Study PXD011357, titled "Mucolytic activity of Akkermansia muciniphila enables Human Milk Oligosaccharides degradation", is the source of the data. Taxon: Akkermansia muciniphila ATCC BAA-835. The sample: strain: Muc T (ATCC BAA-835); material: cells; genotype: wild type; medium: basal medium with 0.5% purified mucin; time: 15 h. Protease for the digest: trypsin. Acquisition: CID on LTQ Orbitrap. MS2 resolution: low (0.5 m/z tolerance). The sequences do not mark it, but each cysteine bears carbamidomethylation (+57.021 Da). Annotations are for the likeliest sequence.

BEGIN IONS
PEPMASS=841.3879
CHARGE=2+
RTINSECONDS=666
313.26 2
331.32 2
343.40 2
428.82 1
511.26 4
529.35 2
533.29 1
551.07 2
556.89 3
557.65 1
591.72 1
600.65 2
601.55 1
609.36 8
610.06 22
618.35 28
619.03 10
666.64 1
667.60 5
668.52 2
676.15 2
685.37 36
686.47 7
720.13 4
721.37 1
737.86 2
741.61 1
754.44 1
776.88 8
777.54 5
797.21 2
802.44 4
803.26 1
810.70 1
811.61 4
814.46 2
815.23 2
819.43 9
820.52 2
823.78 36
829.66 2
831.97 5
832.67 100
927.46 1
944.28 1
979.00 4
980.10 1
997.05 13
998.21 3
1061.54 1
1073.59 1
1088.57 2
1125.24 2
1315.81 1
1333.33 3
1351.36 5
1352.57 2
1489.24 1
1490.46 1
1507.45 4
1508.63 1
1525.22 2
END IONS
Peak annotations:
832.67 precursor-18^2
685.37 y5
618.35 y10^2
997.05 b9
609.36 y10-18^2
686.47 y5+i
1351.36 b12
1507.45 b13
979.00 b9-18
720.13 b6-18
556.89 b5-18
998.21 b9+i
1508.63 b13+i
Matches: {"EAMDQYGSDKPERR": "secure"}
Precursor mass error: +5.1 ppm
Intensity explained: 56%
Cleavages seen: 4 of 13
Species: Akkermansia muciniphila